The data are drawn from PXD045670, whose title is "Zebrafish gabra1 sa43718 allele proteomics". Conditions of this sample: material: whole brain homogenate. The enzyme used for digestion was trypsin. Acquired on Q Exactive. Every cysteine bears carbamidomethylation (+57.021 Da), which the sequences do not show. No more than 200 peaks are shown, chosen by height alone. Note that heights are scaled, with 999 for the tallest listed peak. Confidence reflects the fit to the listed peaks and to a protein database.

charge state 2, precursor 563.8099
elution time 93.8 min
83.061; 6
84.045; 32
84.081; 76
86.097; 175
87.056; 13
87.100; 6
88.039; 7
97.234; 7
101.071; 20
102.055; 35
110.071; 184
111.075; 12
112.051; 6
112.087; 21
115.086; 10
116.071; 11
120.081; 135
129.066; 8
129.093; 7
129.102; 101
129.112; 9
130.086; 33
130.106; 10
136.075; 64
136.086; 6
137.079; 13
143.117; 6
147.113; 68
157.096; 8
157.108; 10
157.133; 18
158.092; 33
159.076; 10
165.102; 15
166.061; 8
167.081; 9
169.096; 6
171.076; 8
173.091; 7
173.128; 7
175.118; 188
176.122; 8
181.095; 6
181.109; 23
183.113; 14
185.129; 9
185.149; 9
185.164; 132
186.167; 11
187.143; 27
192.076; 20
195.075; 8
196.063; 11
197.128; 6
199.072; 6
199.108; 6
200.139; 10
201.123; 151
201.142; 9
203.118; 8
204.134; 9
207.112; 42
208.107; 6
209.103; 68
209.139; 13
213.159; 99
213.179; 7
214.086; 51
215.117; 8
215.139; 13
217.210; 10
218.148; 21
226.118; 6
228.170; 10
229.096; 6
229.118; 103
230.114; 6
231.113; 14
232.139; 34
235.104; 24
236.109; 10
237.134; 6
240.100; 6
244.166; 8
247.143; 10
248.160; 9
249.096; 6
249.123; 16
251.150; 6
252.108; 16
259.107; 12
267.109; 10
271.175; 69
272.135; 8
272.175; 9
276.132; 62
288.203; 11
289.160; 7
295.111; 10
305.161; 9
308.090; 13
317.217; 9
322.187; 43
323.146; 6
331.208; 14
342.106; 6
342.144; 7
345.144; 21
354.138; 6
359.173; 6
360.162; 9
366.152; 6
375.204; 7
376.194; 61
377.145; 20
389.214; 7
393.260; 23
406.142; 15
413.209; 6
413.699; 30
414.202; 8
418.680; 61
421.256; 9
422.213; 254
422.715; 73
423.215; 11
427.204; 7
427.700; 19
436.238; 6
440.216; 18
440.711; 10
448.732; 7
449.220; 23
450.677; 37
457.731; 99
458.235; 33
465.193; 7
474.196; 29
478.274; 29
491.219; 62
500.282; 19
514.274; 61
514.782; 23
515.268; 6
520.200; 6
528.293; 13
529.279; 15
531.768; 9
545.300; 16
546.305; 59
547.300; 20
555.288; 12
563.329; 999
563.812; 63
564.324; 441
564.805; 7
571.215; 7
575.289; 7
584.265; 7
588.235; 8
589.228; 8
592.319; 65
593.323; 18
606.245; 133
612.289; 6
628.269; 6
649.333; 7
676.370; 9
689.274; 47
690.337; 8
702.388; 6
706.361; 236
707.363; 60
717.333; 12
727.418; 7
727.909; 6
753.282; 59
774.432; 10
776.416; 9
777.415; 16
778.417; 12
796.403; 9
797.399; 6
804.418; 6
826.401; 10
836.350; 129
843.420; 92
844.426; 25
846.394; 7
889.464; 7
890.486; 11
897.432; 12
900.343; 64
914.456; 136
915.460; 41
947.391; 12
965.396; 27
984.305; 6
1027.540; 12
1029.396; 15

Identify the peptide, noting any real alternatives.
VLAHNNFVGR
Assignment confidence: near certain

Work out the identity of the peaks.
{"175.118": "y1 +R", "232.139": "y2 +G", "331.208": "y3 +V", "478.274": "y4 +F", "592.319": "y5 +N", "706.361": "y6 +N", "843.420": "y7 +H", "422.213": "y7^2", "914.456": "y8 +A", "457.731": "y8^2", "1027.540": "y9 +L", "514.274": "y9^2", "213.159": "b2 +VL", "421.256": "b4 +AH", "649.333": "b6 +NN", "796.403": "b7 +F", "157.108": "y1-H2O", "158.092": "y1-NH3", "575.289": "y5-NH3", "413.699": "y7-NH3^2", "897.432": "y8-NH3", "449.220": "y8-NH3^2", "185.164": "a2", "393.260": "a4", "563.812": "parent^2", "129.102": "internal VG-CO", "157.096": "internal VG", "157.133": "internal LA-CO", "181.109": "internal AH-CO", "185.129": "internal LA", "209.103": "internal AH", "247.143": "internal FV", "252.108": "internal HN", "322.187": "internal LAH", "323.146": "internal AHN", "366.152": "internal HNN", "86.097": "Imm-L/I", "87.056": "Imm-N", "110.071": "Imm-H", "112.087": "Imm-R-NH3", "120.081": "Imm-F", "129.112": "Imm-R", "87.100": "Imm-L/I M+1", "111.075": "Imm-H M+1", "130.106": "internal VG-CO M+1", "176.122": "y1 M+1", "186.167": "a2 M+1", "414.202": "y7-NH3^2 M+1", "422.715": "y7^2 M+1", "423.215": "y7^2 M+2", "458.235": "y8^2 M+1", "593.323": "y5 M+1", "707.363": "y6 M+1", "797.399": "b7 M+1", "844.426": "y7 M+1", "915.460": "y8 M+1"}
Apparently also in the isolation window: VEFM[Oxidation]DDSNR, 2+, precursor 564.74. Ions: b2 229.118, y2 289.160, y3 376.194, y4 491.219, y5 606.245, y6 753.282, y7 900.343, y8 1029.396